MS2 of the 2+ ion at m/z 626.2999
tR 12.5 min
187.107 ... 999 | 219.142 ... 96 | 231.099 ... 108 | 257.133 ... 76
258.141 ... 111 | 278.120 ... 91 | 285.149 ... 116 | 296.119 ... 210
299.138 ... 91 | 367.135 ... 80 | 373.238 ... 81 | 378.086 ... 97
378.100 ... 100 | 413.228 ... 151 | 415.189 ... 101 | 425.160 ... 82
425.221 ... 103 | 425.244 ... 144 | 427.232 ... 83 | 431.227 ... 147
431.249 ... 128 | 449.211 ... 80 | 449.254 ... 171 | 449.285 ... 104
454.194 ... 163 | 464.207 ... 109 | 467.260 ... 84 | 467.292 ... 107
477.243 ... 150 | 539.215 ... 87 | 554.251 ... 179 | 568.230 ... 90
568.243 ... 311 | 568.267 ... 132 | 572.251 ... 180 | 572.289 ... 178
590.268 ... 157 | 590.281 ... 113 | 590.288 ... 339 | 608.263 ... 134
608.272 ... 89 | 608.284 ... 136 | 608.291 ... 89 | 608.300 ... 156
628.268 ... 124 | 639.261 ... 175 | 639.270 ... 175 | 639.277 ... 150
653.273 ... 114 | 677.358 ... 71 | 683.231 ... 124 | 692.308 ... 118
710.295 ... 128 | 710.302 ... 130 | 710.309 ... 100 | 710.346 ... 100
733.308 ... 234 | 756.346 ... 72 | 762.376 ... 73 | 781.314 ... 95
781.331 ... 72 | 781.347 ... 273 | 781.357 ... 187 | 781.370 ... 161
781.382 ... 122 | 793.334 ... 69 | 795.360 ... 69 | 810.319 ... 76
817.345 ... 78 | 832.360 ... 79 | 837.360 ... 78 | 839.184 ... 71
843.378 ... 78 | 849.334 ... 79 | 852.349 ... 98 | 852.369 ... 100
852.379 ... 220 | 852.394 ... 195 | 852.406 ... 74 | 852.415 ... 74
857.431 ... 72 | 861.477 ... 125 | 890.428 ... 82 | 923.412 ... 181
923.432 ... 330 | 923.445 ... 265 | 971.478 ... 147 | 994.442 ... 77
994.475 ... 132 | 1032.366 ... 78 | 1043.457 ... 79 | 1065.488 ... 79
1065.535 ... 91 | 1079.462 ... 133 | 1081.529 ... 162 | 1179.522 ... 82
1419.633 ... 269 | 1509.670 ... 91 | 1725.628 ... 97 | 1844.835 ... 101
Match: [Gln->pyro-Glu]-QPSASGGAAAAAAAPA (prob. 0.90)
Modifications: cyclisation to pyroglutamate on the N-terminus | Formula: C52H82N16O20 | Precursor mass error: -3.1 ppm | Bonds covered: 10 of 15 | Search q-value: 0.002 | Protein: E3 ubiquitin-protein ligase ZNRF2 (ZNRF2, Q8NHG8) | Species: Homo sapiens | Measured neutral mass: 1250.585 Da | Order not shown by the fragments: Q1-S3, A4-S5, P15-A16
Peaks accounted for:
ion	m/z
y(2)	187.107
y(3)	258.141
b(3)	296.119
b(5)	454.194
b(7)	568.230
b(8)	639.270
b(9)-H2O	692.308
b(9)	710.309
b(10)	781.347
b(11)	852.379
b(12)	923.412
b(13)	994.475
b(14)	1065.488

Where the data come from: The sample material stems from Homo sapiens. Experimental condition: run type: fraction series; strain: IHW09090; material: HLA-homozygous B lymphoblastoid cells; medium: RPMI with 15% fetal bovine serum and sodium pyruvate; extract: HLA-DQ-bound peptides (SPVL3 antibody affinity eluate); fraction: RP-HPLC fraction 16. No protease digestion was performed before the peptides were measured. The data come from TripleTOF 5600.